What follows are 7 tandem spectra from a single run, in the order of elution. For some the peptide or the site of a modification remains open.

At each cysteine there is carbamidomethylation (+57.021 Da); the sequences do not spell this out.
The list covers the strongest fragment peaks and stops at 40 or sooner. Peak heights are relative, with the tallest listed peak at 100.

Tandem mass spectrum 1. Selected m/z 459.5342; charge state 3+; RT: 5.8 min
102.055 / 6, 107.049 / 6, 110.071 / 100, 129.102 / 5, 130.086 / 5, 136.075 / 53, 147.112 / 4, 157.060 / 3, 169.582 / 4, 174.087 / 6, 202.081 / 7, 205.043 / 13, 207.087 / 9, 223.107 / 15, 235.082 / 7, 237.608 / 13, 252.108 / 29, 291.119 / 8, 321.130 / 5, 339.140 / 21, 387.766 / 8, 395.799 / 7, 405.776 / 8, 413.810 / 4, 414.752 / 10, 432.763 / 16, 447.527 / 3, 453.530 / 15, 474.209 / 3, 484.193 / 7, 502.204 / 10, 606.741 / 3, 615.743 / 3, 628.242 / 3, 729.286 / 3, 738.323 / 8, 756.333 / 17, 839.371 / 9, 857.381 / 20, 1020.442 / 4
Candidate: none found

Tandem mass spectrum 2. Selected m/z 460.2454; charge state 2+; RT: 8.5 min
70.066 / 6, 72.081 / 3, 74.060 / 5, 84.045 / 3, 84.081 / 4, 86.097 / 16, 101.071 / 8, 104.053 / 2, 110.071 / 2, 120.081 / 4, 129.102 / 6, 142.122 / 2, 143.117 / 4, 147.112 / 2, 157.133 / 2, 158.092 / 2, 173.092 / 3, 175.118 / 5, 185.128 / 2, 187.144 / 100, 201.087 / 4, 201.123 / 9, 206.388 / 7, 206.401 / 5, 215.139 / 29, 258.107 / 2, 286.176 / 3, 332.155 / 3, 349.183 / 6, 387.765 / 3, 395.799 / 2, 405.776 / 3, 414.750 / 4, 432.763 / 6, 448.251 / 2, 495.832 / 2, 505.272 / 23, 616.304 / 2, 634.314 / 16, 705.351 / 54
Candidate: TLAEGVSSR
Probability: 0.75
Peak labels:
m/z 72.081: Imm-V
m/z 74.060: a(1)
m/z 84.045: Imm-E-H2O
m/z 86.097: Imm-L/I
m/z 157.133: int(LA-CO)
m/z 158.092: y(1)-NH3
m/z 173.092: int(AE-CO)
m/z 175.118: y(1)
m/z 185.128: int(LA)
m/z 187.144: a(2)
m/z 201.087: int(AE)
m/z 215.139: b(2)
m/z 258.107: int(AEG)
m/z 286.176: b(3)
m/z 332.155: y(3)-NH3
m/z 349.183: y(3)
m/z 448.251: y(4)
m/z 505.272: y(5)
m/z 616.304: y(6)-H2O
m/z 634.314: y(6)
m/z 705.351: y(7)

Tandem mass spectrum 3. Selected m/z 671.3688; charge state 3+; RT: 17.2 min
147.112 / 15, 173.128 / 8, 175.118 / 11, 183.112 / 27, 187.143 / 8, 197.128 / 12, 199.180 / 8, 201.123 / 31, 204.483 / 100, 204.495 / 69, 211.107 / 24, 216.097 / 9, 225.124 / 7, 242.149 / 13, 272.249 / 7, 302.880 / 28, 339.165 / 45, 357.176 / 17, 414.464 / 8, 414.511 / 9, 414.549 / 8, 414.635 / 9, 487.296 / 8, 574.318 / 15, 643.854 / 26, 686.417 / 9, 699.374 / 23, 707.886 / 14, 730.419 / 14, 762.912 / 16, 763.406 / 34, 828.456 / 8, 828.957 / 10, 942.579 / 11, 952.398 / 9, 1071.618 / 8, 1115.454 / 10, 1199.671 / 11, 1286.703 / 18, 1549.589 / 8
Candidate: QVQLQQSGAELVRPGSSVK with an M+1 precursor
Probability: 0.60
Runners-up: Q[+0.9840]VQLQQSGAELVRPGSSVK, 0.35
Species: Mus musculus
Peak labels (top candidate):
m/z 147.112: y(1)
m/z 211.107: b(2)-NH3
m/z 216.097: int(SGA)
m/z 339.165: b(3)-NH3
m/z 574.318: y(6)
m/z 643.854: y(13)++
m/z 699.374: y(14)-NH3++
m/z 707.886: y(14)++
m/z 730.419: y(7)
m/z 762.912: y(15)-H2O++
m/z 763.406: y(15)-NH3++
m/z 828.456: y(16)++
m/z 828.957: y(16)++ iso1
m/z 942.579: y(9)
m/z 1071.618: y(10)
m/z 1199.671: y(12)
m/z 1286.703: y(13)

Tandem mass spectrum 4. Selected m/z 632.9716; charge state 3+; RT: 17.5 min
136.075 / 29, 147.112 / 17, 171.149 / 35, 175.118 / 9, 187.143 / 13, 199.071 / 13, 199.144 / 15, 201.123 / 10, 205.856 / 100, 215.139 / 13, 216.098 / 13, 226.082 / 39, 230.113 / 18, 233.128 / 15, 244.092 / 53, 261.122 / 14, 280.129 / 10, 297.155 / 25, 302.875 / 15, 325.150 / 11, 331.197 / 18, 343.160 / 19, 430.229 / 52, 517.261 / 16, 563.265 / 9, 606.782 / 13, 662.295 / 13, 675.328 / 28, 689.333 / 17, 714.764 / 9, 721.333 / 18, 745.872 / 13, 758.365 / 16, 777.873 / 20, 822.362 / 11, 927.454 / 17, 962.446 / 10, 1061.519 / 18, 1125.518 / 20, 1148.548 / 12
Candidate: no peptide assigned

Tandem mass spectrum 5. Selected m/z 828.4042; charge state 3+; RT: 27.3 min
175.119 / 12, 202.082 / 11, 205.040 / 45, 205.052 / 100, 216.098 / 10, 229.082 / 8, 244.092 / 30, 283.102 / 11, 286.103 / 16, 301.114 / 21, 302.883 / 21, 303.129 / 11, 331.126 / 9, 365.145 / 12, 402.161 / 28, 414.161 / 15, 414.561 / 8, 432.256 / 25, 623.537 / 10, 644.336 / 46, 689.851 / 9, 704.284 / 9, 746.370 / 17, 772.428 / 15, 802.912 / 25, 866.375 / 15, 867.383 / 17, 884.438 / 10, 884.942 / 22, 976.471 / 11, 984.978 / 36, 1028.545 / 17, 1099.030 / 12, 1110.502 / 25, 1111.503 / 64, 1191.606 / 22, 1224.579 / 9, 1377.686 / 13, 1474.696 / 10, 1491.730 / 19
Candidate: ASQDISNYLNWYQQKPDGT[+27.9949]VK
Probability: 0.85
Calculated mass: 2482.1765 Da
Peak labels:
m/z 331.126: int(SQD)
m/z 365.145: int(SNY)
m/z 402.161: b(4)
m/z 432.256: y(4)
m/z 644.336: y(6)
m/z 746.370: y(12)++
m/z 772.428: y(7)
m/z 802.912: y(13)++
m/z 884.438: y(14)++
m/z 884.942: y(14)++ iso1
m/z 976.471: y(16)-NH3++
m/z 984.978: y(16)++
m/z 1028.545: y(9)
m/z 1099.030: y(18)++
m/z 1110.502: b(19)-H2O++
m/z 1191.606: y(10)
m/z 1377.686: y(11)
m/z 1474.696: y(12)-NH3
m/z 1491.730: y(12)

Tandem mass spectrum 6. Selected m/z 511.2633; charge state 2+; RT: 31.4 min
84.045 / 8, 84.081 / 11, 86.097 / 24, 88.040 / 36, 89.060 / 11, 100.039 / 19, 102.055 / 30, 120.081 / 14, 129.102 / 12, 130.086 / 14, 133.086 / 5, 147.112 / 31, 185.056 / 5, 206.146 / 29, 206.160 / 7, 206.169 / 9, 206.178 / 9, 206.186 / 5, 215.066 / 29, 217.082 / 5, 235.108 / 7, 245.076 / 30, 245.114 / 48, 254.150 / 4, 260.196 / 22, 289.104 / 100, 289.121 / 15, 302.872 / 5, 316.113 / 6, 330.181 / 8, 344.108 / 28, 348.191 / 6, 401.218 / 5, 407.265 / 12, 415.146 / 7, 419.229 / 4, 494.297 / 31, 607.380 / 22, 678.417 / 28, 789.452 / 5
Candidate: [+26.0157]-GSDELYAIK
Probability: 0.85
Calculated mass: 1020.5128 Da; Species: Mus musculus
Peak labels:
m/z 84.045: b(1)
m/z 84.081: Imm-K-NH3
m/z 86.097: Imm-L/I
m/z 88.040: Imm-D
m/z 102.055: Imm-E
m/z 129.102: y(1)-H2O
m/z 130.086: y(1)-NH3
m/z 147.112: y(1)
m/z 260.196: y(2)
m/z 348.191: int(LYA)
m/z 415.146: b(4)
m/z 494.297: y(4)
m/z 607.380: y(5)

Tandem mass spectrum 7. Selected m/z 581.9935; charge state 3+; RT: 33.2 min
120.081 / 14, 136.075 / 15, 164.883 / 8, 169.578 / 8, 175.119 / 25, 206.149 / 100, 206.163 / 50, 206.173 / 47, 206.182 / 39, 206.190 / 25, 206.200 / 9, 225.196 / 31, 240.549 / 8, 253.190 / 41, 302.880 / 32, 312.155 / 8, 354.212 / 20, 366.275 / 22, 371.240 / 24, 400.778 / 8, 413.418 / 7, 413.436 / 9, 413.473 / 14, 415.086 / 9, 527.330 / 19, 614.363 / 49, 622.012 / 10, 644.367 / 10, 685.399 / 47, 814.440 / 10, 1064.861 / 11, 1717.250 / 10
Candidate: [+26.0157]-LLIYDTSNLASGVPVR
Probability: 0.85
Calculated mass: 1742.9567 Da
Peak labels:
m/z 136.075: Imm-Y
m/z 175.119: y(1)
m/z 225.196: a(2)
m/z 253.190: b(2)
m/z 354.212: y(3)-NH3
m/z 366.275: b(3)
m/z 371.240: y(3)
m/z 527.330: y(5)
m/z 614.363: y(6)
m/z 644.367: b(5)
m/z 685.399: y(7)
m/z 814.440: b(7)-H2O

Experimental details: Sample: Mus musculus. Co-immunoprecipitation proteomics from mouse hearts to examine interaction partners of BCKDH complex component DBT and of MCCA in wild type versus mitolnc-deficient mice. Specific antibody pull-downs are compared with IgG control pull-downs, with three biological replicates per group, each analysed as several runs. Sample conditions: genotype: wild type; treatment: IgG control pull-down. Proteolytic enzyme: trypsin. MS instrument: Q Exactive | fragmentation: HCD.